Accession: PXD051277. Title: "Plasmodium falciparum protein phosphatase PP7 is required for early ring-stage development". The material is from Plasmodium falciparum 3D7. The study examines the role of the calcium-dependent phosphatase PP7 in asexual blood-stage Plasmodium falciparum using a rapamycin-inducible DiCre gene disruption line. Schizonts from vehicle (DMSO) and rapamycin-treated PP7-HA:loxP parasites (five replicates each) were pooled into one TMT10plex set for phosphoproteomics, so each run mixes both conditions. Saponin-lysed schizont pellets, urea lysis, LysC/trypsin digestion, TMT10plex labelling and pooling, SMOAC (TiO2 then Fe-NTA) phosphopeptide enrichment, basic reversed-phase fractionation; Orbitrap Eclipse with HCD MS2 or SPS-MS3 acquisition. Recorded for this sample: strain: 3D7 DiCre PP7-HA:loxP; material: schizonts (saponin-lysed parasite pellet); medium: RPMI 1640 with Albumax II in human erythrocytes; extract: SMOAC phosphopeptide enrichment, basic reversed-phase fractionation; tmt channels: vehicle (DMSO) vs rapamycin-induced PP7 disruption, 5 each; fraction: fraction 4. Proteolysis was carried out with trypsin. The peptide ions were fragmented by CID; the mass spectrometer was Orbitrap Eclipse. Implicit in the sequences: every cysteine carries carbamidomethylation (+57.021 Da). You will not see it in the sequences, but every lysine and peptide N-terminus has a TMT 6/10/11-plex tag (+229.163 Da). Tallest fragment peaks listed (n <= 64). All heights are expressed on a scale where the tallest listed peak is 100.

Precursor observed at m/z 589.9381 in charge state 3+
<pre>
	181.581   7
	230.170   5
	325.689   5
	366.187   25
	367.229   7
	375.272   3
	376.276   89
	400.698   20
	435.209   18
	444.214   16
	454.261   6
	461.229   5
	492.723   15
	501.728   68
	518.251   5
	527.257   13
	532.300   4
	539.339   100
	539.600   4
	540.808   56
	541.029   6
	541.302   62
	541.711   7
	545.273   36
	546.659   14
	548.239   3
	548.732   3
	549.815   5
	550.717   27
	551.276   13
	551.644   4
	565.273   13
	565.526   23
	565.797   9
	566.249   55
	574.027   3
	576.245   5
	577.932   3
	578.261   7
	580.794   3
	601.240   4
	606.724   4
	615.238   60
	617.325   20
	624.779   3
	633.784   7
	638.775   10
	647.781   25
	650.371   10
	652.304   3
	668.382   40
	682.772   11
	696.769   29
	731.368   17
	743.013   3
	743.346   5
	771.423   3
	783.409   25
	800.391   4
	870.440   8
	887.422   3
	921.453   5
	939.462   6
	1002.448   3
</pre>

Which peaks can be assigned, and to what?
376.28,y1 +K
539.34,y2 +Y
668.38,y3 +E
783.41,y4 +D
870.44,y5 +S
576.25,y7^2+ +NS(+79.97)
367.23,b1 +H
454.26,b2 +S
617.33,b3 +Y
731.37,b4 +N
366.19,b4^2+
550.72,b7^2+ +S(+79.97)SD
615.24,b8^2+ +E
696.77,b9^2+ +Y
650.37,y3-H2O
325.69,y3-H2O^2+
939.46,y6-H3PO4
527.26,y7-H3PO4^2+
652.30,y9-H3PO4^2+
800.39,b5-H3PO4
400.70,b5-H3PO4^2+
887.42,b6-H3PO4
444.21,b6-H3PO4^2+
1002.45,b7-H3PO4
501.73,b7-H3PO4^2+
541.71,b7-H2O^2+
566.25,b8-H3PO4^2+
606.72,b8-NH3^2+
647.78,b9-H3PO4^2+
230.17,whole tag

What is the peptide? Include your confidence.
1) HSYNS(+79.97)SDEYK (confident, 99%)

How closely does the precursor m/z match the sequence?
The calculated value is m/z 589.9379, and the resulting error is +0.4 ppm.

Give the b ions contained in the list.
b1, b2, b3, b4, b7, b8 and b9.